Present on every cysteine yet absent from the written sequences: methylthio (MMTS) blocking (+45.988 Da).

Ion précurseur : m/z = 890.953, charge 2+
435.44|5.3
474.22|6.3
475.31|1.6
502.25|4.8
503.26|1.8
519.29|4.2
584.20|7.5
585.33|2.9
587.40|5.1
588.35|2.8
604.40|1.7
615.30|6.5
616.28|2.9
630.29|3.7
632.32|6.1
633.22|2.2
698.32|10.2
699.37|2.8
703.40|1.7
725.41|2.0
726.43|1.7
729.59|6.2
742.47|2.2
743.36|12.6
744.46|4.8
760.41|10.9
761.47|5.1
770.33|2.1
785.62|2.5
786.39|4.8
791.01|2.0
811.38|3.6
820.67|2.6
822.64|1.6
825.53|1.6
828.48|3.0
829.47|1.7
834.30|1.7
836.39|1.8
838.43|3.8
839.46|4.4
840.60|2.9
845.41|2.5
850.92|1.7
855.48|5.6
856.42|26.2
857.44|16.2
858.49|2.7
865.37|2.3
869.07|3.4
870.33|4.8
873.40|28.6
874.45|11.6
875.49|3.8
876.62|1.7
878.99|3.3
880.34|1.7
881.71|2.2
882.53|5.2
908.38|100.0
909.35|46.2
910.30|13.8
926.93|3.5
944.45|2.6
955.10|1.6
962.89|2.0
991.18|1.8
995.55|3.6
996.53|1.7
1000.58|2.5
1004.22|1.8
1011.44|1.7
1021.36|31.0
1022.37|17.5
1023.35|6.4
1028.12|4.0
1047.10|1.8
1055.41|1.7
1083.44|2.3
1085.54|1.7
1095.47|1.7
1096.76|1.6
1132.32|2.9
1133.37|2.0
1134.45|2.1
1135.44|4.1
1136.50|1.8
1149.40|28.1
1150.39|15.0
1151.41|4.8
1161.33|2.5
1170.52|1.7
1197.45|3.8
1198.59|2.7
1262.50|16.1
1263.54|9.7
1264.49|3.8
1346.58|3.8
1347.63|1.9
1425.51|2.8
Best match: LGANYLQLPINCPYR 90%
Modified residues: only the fixed ones | Share of listed intensity explained: 69% | Order not shown by the fragments: L1-Y5, P13-R15
Annotated peaks: 908.38 [y7] | 909.35 [y7 iso1] | 1021.36 [y8] | 873.40 [b8] | 1149.40 [y9] | 856.42 [b8-17] | 1022.37 [y8 iso1] | 857.44 [b8-17 iso1] | 1262.50 [y10] | 1150.39 [y9 iso1] | 743.36 [b7-17] | 874.45 [b8 iso1] | 760.41 [b7] | 698.32 [y5] | 1263.54 [y10 iso1] | 584.20 [y4] | 615.30 [b6-17] | 632.32 [b6] | 855.48 [b8-18] | 761.47 [b7 iso1] | 744.46 [b7-17 iso1] | 502.25 [b5-17] | 519.29 [b5] | 1346.58 [b12] | 811.38 [y6] | 616.28 [b6-17 iso1] | 585.33 [y4 iso1] | 699.37 [y5 iso1] | 742.47 [b7-18] | 633.22 [b6 iso1] | 1347.63 [b12 iso1] | 503.26 [b5-17 iso1]

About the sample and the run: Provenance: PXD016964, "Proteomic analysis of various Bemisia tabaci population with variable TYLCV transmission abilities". This one is from Bemisia tabaci. Sample conditions: material: whole adult insects; medium: cotton seedlings. Cleaved with trypsin. What were the spectra measured on? LTQ Orbitrap Velos. Fragment masses are of low resolution, good to about 0.5 m/z.